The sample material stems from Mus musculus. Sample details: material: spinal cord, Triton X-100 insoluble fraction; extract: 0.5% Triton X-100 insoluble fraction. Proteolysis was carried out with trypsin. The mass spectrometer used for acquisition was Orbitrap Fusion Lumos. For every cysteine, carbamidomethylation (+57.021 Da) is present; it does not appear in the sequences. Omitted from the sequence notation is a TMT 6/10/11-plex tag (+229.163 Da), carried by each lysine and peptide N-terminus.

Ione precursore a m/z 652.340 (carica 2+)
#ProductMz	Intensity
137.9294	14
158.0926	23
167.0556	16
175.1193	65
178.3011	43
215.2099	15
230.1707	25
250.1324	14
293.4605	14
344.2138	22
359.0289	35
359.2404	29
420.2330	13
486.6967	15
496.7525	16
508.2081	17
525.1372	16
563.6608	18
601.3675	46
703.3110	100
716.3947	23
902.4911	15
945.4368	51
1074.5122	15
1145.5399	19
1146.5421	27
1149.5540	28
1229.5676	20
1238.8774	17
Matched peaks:
ion	m/z
y1 +R	175.1193
y3 +LA	359.2404
y5 +LE	601.3675
y6 +D	716.3947
b1 +N	344.2138
b4 +EDD	703.3110
b6 +LE	945.4368
y1-NH3	158.0926
intact tag	230.1707
Candidate: NEDDLELAR (prob. 99%)
Mods: only the fixed ones
Elemental formula: C51[13C]4H91N14[15N]O21
Calculated mass: 1302.6618 Da
Share of listed intensity explained: 50%
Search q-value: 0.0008
Neutral mass: 1302.665 Da